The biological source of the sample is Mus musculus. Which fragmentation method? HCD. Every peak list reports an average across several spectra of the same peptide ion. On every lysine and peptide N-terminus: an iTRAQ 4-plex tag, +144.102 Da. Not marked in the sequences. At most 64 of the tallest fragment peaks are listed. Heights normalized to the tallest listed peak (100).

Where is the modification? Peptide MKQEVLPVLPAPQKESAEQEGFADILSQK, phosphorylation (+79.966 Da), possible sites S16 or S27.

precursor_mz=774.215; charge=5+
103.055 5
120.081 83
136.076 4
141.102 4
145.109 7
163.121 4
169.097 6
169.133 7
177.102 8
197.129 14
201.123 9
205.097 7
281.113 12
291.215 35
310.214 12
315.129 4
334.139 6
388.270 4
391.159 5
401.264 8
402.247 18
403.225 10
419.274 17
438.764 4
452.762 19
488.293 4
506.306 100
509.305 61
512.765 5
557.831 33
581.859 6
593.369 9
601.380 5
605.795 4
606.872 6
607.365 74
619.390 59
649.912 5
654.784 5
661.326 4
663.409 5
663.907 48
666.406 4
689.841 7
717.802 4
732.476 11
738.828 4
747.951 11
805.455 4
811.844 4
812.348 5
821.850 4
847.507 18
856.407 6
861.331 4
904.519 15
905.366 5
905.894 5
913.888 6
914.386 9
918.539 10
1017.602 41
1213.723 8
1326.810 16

Ion evidence (y3 at 506.306, y4 at 619.390 and y6 at 847.507) fits S16, not S27. Localized to S16: MKQEVLPVLPAPQKES(ph)AEQEGFADILSQK.

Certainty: 99%
Peak labels: 120.081 imm. F, 141.102 int. PA-CO, 145.109 cleaved tag, 169.097 int. PA, 169.133 int. PV-CO, 177.102 int. GF-CO, 197.129 int. PV, 201.123 int. LS, 205.097 int. GF, 291.215 y1, 310.214 int. VLP, 315.129 int. QEG, 334.139 int. EGF, 391.159 int. GFAD, 401.264 y2-H2O, 402.247 y2-NH3, 403.225 b4^2+, 419.274 y2, 452.762 b5^2+, 488.293 y3-H2O, 506.306 y3, 509.305 b6^2+, 557.831 b7^2+, 601.380 y4-H2O, 607.365 b8^2+, 619.390 y4, 663.907 b9^2+, 666.406 int. PAPQK, 732.476 y5, 747.951 b11^2+, 805.455 b4, 847.507 y6, 904.519 b5, 918.539 y7, 1017.602 b6, 1213.723 b8, 1326.810 b9